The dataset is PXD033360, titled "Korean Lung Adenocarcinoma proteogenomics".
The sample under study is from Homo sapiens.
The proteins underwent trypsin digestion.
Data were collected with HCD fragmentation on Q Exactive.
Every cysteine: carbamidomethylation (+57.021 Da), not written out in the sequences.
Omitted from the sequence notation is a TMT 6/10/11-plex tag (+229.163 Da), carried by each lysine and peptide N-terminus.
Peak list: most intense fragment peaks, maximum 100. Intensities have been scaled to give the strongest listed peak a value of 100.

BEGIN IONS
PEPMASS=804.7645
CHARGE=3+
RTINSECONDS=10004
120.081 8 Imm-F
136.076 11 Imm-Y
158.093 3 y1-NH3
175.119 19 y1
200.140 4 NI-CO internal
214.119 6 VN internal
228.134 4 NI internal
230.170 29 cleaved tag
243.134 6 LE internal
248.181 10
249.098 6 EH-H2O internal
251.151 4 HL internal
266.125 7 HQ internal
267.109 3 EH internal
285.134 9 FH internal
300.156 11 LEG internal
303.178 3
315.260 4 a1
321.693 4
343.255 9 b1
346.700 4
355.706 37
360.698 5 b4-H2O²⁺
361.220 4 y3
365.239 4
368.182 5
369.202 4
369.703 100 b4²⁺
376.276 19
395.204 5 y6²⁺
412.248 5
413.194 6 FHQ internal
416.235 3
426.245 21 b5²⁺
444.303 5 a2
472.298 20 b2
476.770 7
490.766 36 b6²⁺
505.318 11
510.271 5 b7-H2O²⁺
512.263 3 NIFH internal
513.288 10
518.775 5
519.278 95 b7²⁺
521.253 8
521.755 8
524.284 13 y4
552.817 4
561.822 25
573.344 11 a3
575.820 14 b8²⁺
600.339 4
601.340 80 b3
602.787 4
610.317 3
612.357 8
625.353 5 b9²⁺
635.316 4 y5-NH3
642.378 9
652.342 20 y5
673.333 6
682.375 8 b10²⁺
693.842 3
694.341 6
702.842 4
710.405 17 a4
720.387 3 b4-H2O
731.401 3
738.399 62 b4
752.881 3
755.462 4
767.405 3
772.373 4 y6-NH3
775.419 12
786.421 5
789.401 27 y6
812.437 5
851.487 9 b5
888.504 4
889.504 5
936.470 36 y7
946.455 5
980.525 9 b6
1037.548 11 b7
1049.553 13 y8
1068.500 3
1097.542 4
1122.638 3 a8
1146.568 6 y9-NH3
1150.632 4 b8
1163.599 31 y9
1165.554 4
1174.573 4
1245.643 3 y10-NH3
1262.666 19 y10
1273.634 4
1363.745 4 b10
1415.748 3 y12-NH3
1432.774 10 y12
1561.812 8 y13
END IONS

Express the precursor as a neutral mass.
With 1.00728 as the proton mass, (m/z − 1.00728) × 3 = 2411.272 Da.

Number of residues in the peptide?
Residues: 18.

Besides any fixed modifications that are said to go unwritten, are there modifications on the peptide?
No.

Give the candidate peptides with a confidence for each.
LEEHLEGIVNIFHQYSVR
Estimated probability: 99%

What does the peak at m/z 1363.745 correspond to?
m/z 1363.745 represents b10, namely the first 10 residues (LEEHLEGIVN), charge 1+.

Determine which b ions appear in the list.
b1, b2, b3, b4, b5, b6, b7, b8, b9 and b10.